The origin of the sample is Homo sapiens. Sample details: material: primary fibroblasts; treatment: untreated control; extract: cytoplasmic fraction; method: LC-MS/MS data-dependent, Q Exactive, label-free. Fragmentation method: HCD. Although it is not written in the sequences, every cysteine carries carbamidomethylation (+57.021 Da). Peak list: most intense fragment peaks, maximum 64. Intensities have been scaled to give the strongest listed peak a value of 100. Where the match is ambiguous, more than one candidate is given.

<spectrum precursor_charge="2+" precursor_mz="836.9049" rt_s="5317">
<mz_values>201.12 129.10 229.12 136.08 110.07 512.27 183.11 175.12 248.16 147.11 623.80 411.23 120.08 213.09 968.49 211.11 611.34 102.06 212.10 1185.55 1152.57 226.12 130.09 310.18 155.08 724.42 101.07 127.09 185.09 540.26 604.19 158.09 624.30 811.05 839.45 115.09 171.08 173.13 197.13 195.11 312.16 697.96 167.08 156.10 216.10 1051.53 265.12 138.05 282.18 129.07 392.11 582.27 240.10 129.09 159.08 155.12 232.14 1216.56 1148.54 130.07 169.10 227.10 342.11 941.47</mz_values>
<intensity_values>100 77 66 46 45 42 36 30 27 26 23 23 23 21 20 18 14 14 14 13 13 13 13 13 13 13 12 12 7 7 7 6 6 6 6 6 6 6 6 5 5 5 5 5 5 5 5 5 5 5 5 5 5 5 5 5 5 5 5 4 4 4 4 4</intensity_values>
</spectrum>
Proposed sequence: EVVETM[Oxidation]EDLVTYTK
How sure: 0.99
Mods: oxidation on M6
Molecular formula: C72H117N15O28S
Monoisotopic mass: 1671.7913 Da
Intensity explained: 57%
Species: Homo sapiens
Precursor neutral mass: 1671.795 Da
What each peak is: 102.06 -> a1+; 129.10 -> y1-H2O+; 130.09 -> y1-NH3+; 136.08 -> imm Y; 147.11 -> y1+; 201.12 -> a2+; 211.11 -> b2-H2O+; 229.12 -> b2+; 248.16 -> y2+; 265.12 -> internal TY; 310.18 -> b3-H2O+; 392.11 -> internal M[Oxidation]ED; 411.23 -> y3+; 512.27 -> y4+; 540.26 -> b5-H2O+; 611.34 -> y5+; 724.42 -> y6+; 839.45 -> y7+; 968.49 -> y8+; 1051.53 -> y9-CH4SO+; 1152.57 -> y10-CH4SO+